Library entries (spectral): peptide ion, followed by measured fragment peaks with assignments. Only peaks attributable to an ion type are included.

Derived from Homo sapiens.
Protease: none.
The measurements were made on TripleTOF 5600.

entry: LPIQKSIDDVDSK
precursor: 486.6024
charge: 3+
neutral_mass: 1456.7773
mz_values: [1457.768, 234.145, 1344.700, 448.905, 624.339, 129.103, 1247.662, 1006.505, 183.150, 211.142, 672.850, 1224.644, 1117.504, 1116.522, 678.293, 878.404, 339.203, 612.840, 563.274, 147.112, 773.370]
intensity_values: [100, 74, 43, 39, 27, 23, 23, 21, 20, 19, 18, 18, 17, 16, 14, 12, 11, 10, 10, 9, 8]
ann: ["p", "y2", "y12", "y12+++", "y11++", "y1-H2O", "y11", "y9", "a2", "b2", "y12++", "b11", "y10-NH3", "y10-H2O", "y6", "y8", "internal PIQ", "b11++", "y5", "y1", "y7-H2O"]
ID confidence: high

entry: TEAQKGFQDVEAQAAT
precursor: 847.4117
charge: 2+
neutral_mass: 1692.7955
mz_values: [231.095, 1215.575, 203.101, 1574.776, 1304.575, 1104.574, 430.188, 762.395, 1503.706, 271.139, 1233.571, 890.449, 1005.466, 413.181, 448.183]
intensity_values: [100, 69, 48, 43, 38, 36, 33, 32, 30, 29, 28, 27, 26, 25, 25]
ann: ["b2", "b11-H2O", "a2", "b15", "b12", "b10", "b4", "b7", "b14", "internal AQA", "b11", "b8", "b9", "b4-NH3", "internal GFQD"]
ID confidence: high

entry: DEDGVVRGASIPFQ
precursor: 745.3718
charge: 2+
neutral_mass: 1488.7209
mz_values: [391.199, 1099.534, 1071.548, 986.448, 294.141, 147.079, 1315.671, 974.559, 1081.512, 771.381, 1343.662, 956.515, 1227.685, 881.412, 120.083, 417.130]
intensity_values: [100, 53, 49, 29, 29, 23, 20, 18, 18, 14, 12, 12, 12, 11, 11, 11]
ann: ["y3", "b11", "a11", "b10", "y2", "y1", "a13", "y9", "b11-H2O", "b7", "b13", "y9-H2O", "y12-H2O", "b9-H2O", "imm(F)", "b4"]
ID confidence: high

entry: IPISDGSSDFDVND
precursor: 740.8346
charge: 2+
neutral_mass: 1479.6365
mz_values: [1134.495, 872.389, 248.087, 231.063, 1233.565, 413.205, 211.145, 120.082, 1019.479, 183.149, 330.134, 811.302, 854.412, 1215.536, 526.282, 1116.479, 652.331, 298.172, 324.235, 670.334, 411.274, 378.125]
intensity_values: [100, 40, 40, 36, 35, 21, 21, 20, 17, 11, 8, 8, 7, 6, 6, 6, 6, 6, 6, 6, 6, 6]
ann: ["b11", "b9", "y2", "y2-NH3", "b12", "internal PISD", "b2", "imm(F)", "b10", "a2", "y3-NH3", "y7", "b9-H2O", "b12-H2O", "b5", "b11-H2O", "b7-H2O", "internal PIS", "b3", "b7", "b4", "internal DFD"]
ID confidence: high

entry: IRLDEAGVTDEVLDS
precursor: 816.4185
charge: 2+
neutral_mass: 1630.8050
mz_values: [1070.554, 1199.579, 854.474, 1298.667, 498.303, 755.399, 1411.732, 1270.671, 755.385, 627.345, 826.482, 1171.600, 698.395, 955.538, 600.299, 346.129, 253.163]
intensity_values: [100, 94, 53, 53, 26, 25, 23, 22, 21, 21, 18, 17, 16, 15, 14, 13, 9]
ann: ["b10", "b11", "b8", "b12", "b4", "b7", "b13", "a12", "b14-NH3++", "b5", "a8", "a11", "b6", "b9", "b11++", "internal TDE", "b2-NH3"]
ID confidence: high

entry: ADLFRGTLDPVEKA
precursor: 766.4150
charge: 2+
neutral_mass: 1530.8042
mz_values: [989.513, 1314.687, 543.316, 1185.638, 240.134, 1157.642, 218.149, 1286.690, 329.183, 971.513, 1086.551, 874.490, 846.485, 326.171, 347.199, 454.269, 603.331, 300.155, 673.388, 201.124, 258.143, 761.398, 197.128, 169.134, 757.420, 575.335, 730.897]
intensity_values: [100, 24, 18, 17, 14, 11, 7, 7, 5, 5, 5, 4, 4, 4, 3, 3, 3, 3, 3, 2, 2, 2, 2, 2, 1, 1, 1]
ann: ["b9", "b12", "y5", "b11", "internal EK-H2O", "a11", "y2", "a12", "y3-H2O", "b9-H2O", "b10", "b8", "a8", "internal LDP", "y3", "internal PVEK", "b5", "b3", "y12++", "y2-NH3", "internal EK", "b7", "internal PV", "internal PV-CO", "p-H2O++", "a5", "y13++"]
ID confidence: high